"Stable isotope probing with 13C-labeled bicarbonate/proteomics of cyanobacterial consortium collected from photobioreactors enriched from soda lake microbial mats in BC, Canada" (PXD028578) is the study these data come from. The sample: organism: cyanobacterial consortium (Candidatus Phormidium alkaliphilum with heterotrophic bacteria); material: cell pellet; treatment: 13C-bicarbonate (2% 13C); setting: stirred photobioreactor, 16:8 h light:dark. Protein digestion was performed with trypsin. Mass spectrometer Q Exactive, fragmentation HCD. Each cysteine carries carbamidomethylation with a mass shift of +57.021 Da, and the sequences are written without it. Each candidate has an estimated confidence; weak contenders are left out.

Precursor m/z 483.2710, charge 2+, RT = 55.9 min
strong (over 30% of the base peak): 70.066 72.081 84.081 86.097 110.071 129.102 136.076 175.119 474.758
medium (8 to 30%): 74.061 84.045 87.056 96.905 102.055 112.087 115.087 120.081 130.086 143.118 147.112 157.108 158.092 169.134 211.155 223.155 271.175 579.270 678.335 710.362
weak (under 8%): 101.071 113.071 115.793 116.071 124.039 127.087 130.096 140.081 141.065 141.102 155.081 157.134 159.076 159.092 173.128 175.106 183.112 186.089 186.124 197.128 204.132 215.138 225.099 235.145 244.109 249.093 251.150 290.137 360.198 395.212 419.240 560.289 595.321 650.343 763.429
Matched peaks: y1 175.119, y5 710.362, b3 419.240, b4 579.270, b4 2+ 290.137, b5 678.335, y1-H2O 157.108, y1-NH3 158.092, y2-NH3 271.175, a5 650.343, parent-NH3 2+ 474.758, immonium V 72.081, immonium L/I 86.097, immonium R-NH3 112.087, immonium Y 136.076
Putative peptide: RVYCVLR
Probability correct: 95%
Mods: only the fixed ones
Theoretical neutral mass: 964.5277 Da
Mass error: -0.2 ppm
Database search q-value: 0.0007
Precursor neutral mass: 964.527 Da
Residues whose order the peaks leave open: R1-V2